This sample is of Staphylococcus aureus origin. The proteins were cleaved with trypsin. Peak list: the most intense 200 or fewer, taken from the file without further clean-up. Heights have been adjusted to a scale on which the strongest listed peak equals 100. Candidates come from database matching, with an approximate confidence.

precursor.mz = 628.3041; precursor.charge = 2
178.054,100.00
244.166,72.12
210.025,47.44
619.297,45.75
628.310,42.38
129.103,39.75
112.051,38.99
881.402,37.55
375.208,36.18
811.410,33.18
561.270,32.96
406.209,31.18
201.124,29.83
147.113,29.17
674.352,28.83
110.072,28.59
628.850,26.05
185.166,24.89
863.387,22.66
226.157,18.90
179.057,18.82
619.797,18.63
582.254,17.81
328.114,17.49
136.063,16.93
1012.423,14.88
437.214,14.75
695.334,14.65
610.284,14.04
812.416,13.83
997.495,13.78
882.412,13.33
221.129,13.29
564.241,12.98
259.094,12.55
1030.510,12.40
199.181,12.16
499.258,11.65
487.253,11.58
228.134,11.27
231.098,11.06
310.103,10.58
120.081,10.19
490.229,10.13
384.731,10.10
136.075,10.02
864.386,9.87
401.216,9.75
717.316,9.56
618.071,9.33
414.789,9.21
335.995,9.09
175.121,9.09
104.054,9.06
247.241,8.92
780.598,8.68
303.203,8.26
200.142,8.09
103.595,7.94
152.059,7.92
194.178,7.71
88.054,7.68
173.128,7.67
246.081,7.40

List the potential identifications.
* EESVHLADMPK, high

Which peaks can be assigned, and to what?
* 104.054 = imm(M)
* 110.072 = imm(H)
* 129.103 = y1-H2O
* 147.113 = y1
* 226.157 = y2-H2O
* 231.098 = a2
* 244.166 = y2
* 259.094 = b2
* 328.114 = b3-H2O
* 375.208 = y3
* 406.209 = y7²⁺
* 437.214 = int. HLAD
* 490.229 = y4
* 499.258 = y9²⁺
* 561.270 = y5
* 564.241 = b5-H2O
* 582.254 = b5
* 619.297 = parent-H2O²⁺
* 619.797 = parent-H2O²⁺ iso1
* 674.352 = y6
* 695.334 = b6
* 811.410 = y7
* 812.416 = y7 iso1
* 863.387 = b8-H2O
* 864.386 = b8-H2O iso1
* 881.402 = b8
* 882.412 = b8 iso1
* 997.495 = y9
* 1012.423 = b9

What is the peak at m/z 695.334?
Ion b6 is the peak at m/z 695.334: the first 6 residues (EESVHL), charge 1+.

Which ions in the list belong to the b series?
b2, b5, b6, b8 and b9.

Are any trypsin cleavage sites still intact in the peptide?
There are none.